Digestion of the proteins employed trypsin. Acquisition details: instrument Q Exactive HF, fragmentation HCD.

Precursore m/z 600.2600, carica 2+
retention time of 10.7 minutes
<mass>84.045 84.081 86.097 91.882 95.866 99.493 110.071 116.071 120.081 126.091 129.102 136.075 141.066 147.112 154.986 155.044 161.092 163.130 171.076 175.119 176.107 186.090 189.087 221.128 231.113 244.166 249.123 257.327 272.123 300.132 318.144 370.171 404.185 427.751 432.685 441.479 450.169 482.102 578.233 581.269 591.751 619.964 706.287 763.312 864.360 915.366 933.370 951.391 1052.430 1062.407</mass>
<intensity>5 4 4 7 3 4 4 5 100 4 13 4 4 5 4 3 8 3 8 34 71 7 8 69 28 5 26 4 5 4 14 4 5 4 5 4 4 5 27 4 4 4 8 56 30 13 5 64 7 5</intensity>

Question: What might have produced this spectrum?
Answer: FTSTGQC(pam)NDR, 90%

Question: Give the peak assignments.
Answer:
| m/z | ion |
|---|---|
| 84.05 | imm. Q-NH3 |
| 120.08 | imm. F |
| 161.09 | internal TS-CO |
| 171.08 | internal TS-H2O |
| 175.12 | y1 |
| 189.09 | internal TS |
| 221.13 | a2 |
| 231.11 | b2-H2O |
| 249.12 | b2 |
| 318.14 | b3-H2O |
| 404.19 | y3 |
| 432.69 | y7^2 |
| 578.23 | y4 |
| 706.29 | y5 |
| 763.31 | y6 |
| 864.36 | y7 |
| 933.37 | y8-H2O |
| 951.39 | y8 |
| 1052.43 | y9 |

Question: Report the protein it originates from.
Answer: Fibrillin-1 (FBN1, P35555), residues 1841 to 1850.

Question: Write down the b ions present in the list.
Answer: b2.